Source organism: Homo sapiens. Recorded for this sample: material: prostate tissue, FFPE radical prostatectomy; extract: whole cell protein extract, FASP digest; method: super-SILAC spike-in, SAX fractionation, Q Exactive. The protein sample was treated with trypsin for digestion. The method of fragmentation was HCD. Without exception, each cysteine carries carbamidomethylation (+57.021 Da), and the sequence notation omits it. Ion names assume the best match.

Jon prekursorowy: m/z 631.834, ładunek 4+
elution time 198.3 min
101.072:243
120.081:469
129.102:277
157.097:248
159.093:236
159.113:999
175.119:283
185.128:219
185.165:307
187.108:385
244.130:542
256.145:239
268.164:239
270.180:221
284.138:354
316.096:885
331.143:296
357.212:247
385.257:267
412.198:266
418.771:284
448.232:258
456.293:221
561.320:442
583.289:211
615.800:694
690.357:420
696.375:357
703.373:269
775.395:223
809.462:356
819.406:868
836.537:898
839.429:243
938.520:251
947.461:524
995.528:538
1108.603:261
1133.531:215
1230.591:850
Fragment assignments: Q immonium = 101.072; int VG-CO = 129.102; int VG = 157.097; W immonium = 159.093; a2 = 159.113; y1 = 175.119; int AL = 185.128; b2 = 187.108; b3 = 244.130; int PW-CO = 256.145; int GLP = 268.164; int VGL = 270.180; int PW = 284.138; int CVA = 331.143; b4 = 357.212; int PWQ = 412.198; y3 = 448.232; y4 = 561.320; y9²⁺ = 615.800; y5 = 690.357; y6 = 819.406; y7 = 947.461; y8 = 1133.531; y9 = 1230.591
Ranking:
- SVGLPVAVQCVALPWQEELCLR | confident, 99%
PTMs: only the fixed ones
Formula: C112H182N30O32S2
Share of listed intensity explained: 61%
Bond coverage: 11 of 21
Source protein: Fatty-acid amide hydrolase 1 (FAAH, O00519)
Taxon: Homo sapiens
Order not fixed by the main ion series: S1-V2, P5-L13, C20-L21